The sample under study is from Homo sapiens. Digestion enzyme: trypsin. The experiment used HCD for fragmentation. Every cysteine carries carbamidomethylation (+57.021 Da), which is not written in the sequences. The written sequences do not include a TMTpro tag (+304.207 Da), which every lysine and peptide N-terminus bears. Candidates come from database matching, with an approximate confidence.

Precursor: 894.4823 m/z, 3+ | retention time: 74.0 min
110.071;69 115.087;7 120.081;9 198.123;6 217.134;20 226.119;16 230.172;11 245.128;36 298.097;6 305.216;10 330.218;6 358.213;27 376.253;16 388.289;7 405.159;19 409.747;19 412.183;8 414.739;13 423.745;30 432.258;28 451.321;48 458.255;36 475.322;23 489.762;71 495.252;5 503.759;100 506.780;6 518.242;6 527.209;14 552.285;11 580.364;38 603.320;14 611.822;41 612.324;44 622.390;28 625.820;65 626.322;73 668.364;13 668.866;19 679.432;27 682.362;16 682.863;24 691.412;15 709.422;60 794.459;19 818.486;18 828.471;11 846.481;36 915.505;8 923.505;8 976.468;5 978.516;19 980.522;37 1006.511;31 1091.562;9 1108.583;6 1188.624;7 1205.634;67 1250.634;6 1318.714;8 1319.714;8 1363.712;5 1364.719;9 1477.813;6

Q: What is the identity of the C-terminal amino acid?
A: Lysine (K)

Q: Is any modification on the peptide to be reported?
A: Negative.

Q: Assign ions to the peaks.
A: y1+ at 451.321; y2+ at 580.364; y3+ at 679.432; y4+ at 794.459; y5+ at 923.505; y6+ at 980.522; y7+ at 1108.583; y8+ at 1205.634; y8++ at 603.320; y9+ at 1318.714; b1+ at 376.253; b2+ at 475.322; b3+ at 622.390; b4+ at 709.422; b5+ at 846.481; b5++ at 423.745; b6+ at 1006.511; b6++ at 503.759; b7++ at 552.285; b8+ at 1250.634; b8++ at 625.820; b9+ at 1363.712; b9++ at 682.362; y7-NH3+ at 1091.562; b4-H2O+ at 691.412; b5-H2O+ at 828.471; b5-H2O++ at 414.739; a5+ at 818.486; a6+ at 978.516; PQ-CO internal at 198.123; PF-CO internal at 217.134; PQ internal at 226.119; PF internal at 245.128; HC internal at 298.097; PFL internal at 358.213; CPF internal at 405.159; PQGE internal at 412.183; CPFL internal at 518.242; PQGED internal at 527.209; immonium H at 110.071; immonium F at 120.081; cleaved tag at 305.216; b8++ isotope at 626.322; b9++ isotope at 682.863; y9+ isotope at 1319.714; b9+ isotope at 1364.719

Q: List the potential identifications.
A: AVFSHCPFLLPQGEDVEK
Certainty: 99%

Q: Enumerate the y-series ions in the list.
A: y1, y2, y3, y4, y5, y6, y7, y8 and y9.

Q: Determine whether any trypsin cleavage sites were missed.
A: None were missed.

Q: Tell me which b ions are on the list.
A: b1, b2, b3, b4, b5, b6, b7, b8 and b9.

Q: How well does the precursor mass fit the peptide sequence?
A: The calculated m/z equals 894.4799; accordingly, the error equals +2.6 ppm.